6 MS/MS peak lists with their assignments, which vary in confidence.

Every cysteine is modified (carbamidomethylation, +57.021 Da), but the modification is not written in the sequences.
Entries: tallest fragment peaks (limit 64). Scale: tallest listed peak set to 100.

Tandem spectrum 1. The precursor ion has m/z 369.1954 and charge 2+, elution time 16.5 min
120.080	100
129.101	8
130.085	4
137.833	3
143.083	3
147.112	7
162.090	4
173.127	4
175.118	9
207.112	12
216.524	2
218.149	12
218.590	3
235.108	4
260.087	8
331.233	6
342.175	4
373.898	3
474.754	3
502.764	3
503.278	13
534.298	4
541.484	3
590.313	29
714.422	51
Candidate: FSDVAAK
Confidence in the match: moderate, 70%
Competing matches: anything else [very weak, 30%]
Fragment annotation:
- immonium F, 120.080
- y1-H2O, 129.101
- y1-NH3, 130.085
- int AA, 143.083
- y1, 147.112
- a2, 207.112
- y2, 218.149
- b2, 235.108
- y5, 503.278
- y6, 590.313

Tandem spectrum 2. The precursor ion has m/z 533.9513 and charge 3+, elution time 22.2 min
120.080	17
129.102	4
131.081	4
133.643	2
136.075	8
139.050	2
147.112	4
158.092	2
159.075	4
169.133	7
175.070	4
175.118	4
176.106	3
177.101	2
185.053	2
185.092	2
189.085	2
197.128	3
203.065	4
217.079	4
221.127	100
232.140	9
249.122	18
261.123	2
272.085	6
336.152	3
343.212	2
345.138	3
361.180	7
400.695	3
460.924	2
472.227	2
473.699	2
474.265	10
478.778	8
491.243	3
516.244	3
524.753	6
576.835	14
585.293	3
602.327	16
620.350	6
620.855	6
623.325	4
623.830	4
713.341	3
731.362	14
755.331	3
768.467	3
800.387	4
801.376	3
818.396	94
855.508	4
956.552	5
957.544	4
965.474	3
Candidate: DSSASPVTSSPIKPAR
Confidence in the match: strong, 90%
Competing matches: n/a
Elemental formula: C67H114N20O25
Calculated monoisotopic mass: 1598.8264 Da
Mass error: +3.5 ppm
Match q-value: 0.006
Protein's organism: Caenorhabditis elegans
Stretches of unproven order: D1-S2, S3-A4, P6-V7, S10-K13, P14-A15
Fragment annotation:
- y1-NH3, 158.092
- a2, 175.070
- y1, 175.118
- b2-H2O, 185.053
- b2, 203.065
- b3-H2O, 272.085
- y3, 343.212
- y9²⁺, 478.778
- y11²⁺, 576.835
- y12²⁺, 620.350
- y12²⁺ 13C, 620.855
- y7, 768.467
- y8, 855.508
- y9, 956.552

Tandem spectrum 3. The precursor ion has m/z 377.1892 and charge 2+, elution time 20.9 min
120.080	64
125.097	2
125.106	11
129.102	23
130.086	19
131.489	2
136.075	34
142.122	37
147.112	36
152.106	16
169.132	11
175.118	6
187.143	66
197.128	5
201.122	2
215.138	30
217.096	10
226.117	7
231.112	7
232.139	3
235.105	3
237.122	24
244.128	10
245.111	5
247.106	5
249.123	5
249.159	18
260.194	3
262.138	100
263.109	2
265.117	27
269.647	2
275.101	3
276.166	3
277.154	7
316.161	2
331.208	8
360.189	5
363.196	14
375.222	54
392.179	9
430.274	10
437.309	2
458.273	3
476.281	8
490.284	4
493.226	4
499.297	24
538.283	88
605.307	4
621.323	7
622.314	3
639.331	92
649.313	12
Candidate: none found

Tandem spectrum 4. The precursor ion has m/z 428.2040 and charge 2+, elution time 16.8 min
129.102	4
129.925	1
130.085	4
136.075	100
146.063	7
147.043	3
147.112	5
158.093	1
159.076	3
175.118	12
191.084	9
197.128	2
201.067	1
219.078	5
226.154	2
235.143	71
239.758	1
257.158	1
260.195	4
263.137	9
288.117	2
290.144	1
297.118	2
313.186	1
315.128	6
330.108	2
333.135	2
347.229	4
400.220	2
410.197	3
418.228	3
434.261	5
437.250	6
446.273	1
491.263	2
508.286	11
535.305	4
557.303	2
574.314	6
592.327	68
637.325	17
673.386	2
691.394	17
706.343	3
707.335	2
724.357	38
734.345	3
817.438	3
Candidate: MSEAYVR
Confidence in the match: strong, 95%
Competing matches: n/a
Elemental formula: C36H58N10O12S
Calculated monoisotopic mass: 854.3956 Da
Mass error: -2.6 ppm
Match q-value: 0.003
Protein's organism: Caenorhabditis elegans
Stretches of unproven order: Y5-V6
Fragment annotation:
- immonium Y, 136.075
- y1-NH3, 158.093
- y1, 175.118
- a2, 191.084
- b2-H2O, 201.067
- b2, 219.078
- int YV-CO, 235.143
- y2-NH3, 257.158
- int YV, 263.137
- int SEA, 288.117
- b3-H2O, 330.108
- y3, 437.250
- y4-NH3, 491.263
- y4, 508.286
- y5, 637.325
- y6-H2O, 706.343
- y6-NH3, 707.335
- y6, 724.357

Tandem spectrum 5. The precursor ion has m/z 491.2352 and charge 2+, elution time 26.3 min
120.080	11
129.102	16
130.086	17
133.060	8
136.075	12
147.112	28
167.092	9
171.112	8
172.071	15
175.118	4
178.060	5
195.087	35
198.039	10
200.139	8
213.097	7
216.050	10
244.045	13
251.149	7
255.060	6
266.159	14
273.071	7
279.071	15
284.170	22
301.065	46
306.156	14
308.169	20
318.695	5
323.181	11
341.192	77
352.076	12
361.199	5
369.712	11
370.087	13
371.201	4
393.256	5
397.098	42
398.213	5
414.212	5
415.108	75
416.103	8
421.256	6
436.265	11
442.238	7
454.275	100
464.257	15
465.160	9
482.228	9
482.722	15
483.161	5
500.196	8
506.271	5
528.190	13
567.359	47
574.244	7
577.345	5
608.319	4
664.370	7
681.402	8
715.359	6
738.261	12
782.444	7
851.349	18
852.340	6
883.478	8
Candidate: unidentified

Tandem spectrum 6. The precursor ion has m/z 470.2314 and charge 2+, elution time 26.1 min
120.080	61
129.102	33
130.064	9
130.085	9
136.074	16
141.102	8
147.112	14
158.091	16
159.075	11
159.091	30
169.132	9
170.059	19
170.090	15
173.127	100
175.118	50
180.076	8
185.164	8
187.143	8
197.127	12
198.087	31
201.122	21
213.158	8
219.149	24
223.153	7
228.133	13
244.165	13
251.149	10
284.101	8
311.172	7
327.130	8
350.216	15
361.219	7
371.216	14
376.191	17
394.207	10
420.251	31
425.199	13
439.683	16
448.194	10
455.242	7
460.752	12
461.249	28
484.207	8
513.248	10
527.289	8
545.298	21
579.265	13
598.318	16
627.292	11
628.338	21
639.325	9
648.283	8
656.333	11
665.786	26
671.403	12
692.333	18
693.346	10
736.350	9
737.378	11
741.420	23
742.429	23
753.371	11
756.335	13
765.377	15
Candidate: WNTIYDK
Confidence in the match: moderate, 80%
Competing matches: anything else [very weak, 20%]
Fragment annotation:
- y1-H2O, 129.102
- y1-NH3, 130.085
- immonium Y, 136.074
- y1, 147.112
- immonium W, 159.091
- b2-NH3, 284.101
- y5-H2O²⁺, 311.172
- y3, 425.199
- y5, 639.325
- y6-NH3, 736.350
- y6, 753.371

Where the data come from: Taxonomy: Caenorhabditis elegans. Enzyme used for proteolysis: trypsin. Instrument = Orbitrap Exploris 480; fragmentation = HCD.